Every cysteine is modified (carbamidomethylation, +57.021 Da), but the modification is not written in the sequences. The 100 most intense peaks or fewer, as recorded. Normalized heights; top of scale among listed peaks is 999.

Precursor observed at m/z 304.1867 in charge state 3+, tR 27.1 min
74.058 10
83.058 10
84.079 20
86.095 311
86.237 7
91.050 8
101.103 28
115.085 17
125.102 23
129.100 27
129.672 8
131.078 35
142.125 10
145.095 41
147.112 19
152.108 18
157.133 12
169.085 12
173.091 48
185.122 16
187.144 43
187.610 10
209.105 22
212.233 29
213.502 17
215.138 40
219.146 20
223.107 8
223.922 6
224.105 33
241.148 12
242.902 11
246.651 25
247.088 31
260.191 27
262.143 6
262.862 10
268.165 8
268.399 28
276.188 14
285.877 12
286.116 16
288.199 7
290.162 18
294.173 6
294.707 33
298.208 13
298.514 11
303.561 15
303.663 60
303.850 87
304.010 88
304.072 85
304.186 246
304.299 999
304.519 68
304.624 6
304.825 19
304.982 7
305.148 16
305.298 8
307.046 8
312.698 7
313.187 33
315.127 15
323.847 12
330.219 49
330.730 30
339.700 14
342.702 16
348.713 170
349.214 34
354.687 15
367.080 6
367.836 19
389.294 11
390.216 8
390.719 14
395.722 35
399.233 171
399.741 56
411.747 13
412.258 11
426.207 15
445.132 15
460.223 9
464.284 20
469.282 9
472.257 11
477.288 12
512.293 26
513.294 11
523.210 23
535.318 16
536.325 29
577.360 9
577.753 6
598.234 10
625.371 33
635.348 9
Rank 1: LTALLHSR (80%)
Observed mass: 909.538 Da
Fragment ions: 86.095 -> L/I immonium, 304.186 -> prec^3+, 399.233 -> y7^2+, 348.713 -> y6^2+, 304.519 -> prec^3+ M+1, 187.144 -> a2, 215.138 -> b2, 349.214 -> y6^2+ M+1, 625.371 -> y5, 313.187 -> y5^2+, 512.293 -> y4, 339.700 -> y6-H2O^2+, 390.719 -> y7-NH3^2+, 298.208 -> ALL internal, 513.294 -> y4 M+1, 298.514 -> prec-NH3^3+, 268.165 -> b3-H2O

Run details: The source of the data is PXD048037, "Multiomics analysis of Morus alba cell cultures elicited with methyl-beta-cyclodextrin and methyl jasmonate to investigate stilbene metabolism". The sample was sourced from Morus alba. Conditions of this sample: material: suspension culture cells; extract: total protein, phenol extraction, tryptic digest; time: 24 h. Enzyme used for proteolysis: trypsin. The instrument was 6550 iFunnel Q-TOF LC/MS, and the fragmentation method was CID.